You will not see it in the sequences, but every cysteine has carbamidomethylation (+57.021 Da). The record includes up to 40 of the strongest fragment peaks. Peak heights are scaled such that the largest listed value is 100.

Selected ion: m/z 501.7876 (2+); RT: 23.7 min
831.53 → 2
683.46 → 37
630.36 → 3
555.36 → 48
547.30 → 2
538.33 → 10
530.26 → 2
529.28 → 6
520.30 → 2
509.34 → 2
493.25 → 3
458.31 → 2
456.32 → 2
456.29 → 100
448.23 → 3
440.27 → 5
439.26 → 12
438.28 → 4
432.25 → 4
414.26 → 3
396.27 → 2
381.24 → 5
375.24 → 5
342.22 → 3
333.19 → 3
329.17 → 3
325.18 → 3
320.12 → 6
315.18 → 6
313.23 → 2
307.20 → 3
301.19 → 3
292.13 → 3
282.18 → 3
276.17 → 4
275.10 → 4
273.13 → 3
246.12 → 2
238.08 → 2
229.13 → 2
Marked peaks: {"456.29": "y4", "555.36": "y5", "683.46": "y6", "320.12": "b3", "448.23": "b4", "547.30": "b5", "229.13": "y2-NH3", "342.22": "y3-NH3", "438.28": "y4-H2O", "439.26": "y4-NH3", "538.33": "y5-NH3", "529.28": "b5-H2O", "530.26": "b5-NH3", "292.13": "a3", "282.18": "int. PLA", "375.24": "int. FKV"}
First choice: N(+0.98)GFKVPLAR
Confidence: 65%
Also possible: none in contention
Precursor neutral mass: 1001.561 Da

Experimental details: Taxonomy: Mus musculus. The study asks how macrophage metabolism and proteome are reprogrammed in two mouse models of beta-globin disorders: Berkeley sickle cell mice (Berk-ss) and beta-thalassemia mice (Hbbth3/+). Both are compared with background C57BL6/J mice. Spleen macrophages, liver macrophages and peripheral blood mononuclear cells were profiled by metabolomics and proteomics. Proteins were digested with trypsin. What were the spectra measured on? timsTOF Pro 2.